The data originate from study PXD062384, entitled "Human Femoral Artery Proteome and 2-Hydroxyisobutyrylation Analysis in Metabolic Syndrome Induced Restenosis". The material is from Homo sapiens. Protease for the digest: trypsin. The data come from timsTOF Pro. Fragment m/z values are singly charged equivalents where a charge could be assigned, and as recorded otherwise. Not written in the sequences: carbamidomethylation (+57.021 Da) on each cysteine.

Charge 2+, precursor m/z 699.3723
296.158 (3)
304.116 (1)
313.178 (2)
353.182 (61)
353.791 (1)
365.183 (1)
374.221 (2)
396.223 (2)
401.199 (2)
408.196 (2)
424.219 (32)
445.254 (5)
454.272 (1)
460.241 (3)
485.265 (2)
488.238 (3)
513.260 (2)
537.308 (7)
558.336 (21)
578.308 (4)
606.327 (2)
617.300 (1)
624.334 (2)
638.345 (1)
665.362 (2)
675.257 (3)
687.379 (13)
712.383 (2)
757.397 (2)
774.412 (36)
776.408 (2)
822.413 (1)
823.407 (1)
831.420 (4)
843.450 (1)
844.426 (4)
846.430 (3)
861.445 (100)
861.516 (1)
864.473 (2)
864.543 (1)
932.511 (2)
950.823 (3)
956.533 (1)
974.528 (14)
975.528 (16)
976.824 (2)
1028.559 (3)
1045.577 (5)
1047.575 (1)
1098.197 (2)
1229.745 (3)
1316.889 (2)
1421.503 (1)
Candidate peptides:
1. [-17.0265]-QLQALSSELAQAR - 99%
Modified residues: cyclisation to pyroglutamate on the N-terminus; Formula: C59H100N18O21; Bond coverage: 7 of 12; Residues the ladder does not order: Q1-Q3, A10-R13
What each peak is: 861.45 y8; 353.18 b3; 774.41 y7; 424.22 b4; 558.34 y5; 975.53 y9 iso1; 974.53 y9; 687.38 y6; 537.31 b5; 445.25 y4; 1045.58 y10; 578.31 y11-H2O²⁺; 844.43 y8-NH3; 624.33 b6; 606.33 b6-H2O; 396.22 a4; 304.12 internal SSE